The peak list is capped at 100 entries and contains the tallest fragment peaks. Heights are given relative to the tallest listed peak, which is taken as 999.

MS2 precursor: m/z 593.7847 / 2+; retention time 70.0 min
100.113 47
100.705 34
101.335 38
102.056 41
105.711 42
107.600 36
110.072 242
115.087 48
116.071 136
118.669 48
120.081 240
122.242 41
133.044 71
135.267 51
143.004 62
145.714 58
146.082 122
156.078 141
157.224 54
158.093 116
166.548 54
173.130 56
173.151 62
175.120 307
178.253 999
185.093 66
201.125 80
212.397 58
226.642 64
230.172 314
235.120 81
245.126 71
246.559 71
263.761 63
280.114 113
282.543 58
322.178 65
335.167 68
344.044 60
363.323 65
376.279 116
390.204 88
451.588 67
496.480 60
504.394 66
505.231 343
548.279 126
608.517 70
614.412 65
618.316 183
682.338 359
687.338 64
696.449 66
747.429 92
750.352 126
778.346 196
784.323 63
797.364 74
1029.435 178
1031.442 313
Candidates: {"[TMT6plex]-C[Carbamidomethyl]DLC[Carbamidomethyl]FSR": 0.95}
PTMs: a TMT 6/10/11-plex tag on the N-terminus, carbamidomethylation on C1 and carbamidomethylation on C4; Chemical formula: C46[13C]4H80N13[15N]O15S2; Error: +6.3 ppm; Intensity explained: 35%; Bonds covered: 5 of 6; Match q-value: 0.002; Species: Desulfitobacterium hafniense; Precursor neutral mass: 1185.555 Da; Order not shown by the fragments: F5-S6
Peak labels: 682.338: y5+, 505.231: b2+, 230.172: whole tag, 175.120: y1+, 120.081: imm F, 778.346: b4+, 618.316: b3+, 750.352: a4+, 158.093: y1-NH3+, 390.204: b1+, 797.364: y6+, 245.126: y2-NH3+, 133.044: imm C(cam)

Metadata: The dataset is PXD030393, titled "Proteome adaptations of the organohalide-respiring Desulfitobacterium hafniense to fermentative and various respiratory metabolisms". Sample origin: Desulfitobacterium hafniense DCB-2. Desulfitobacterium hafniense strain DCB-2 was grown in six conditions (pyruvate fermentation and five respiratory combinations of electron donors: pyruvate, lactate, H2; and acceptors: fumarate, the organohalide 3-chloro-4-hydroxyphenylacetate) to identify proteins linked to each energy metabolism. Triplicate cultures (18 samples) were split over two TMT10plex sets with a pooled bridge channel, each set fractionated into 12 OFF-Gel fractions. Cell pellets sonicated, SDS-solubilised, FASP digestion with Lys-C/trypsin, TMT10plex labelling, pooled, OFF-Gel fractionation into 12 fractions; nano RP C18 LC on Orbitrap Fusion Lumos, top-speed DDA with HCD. Recorded for this sample: strain: DCB-2; material: cells; extract: OFF-Gel peptide fraction; fraction: 08. The protein sample was treated with trypsin for digestion. Which instrument and fragmentation? Orbitrap Fusion Lumos and HCD.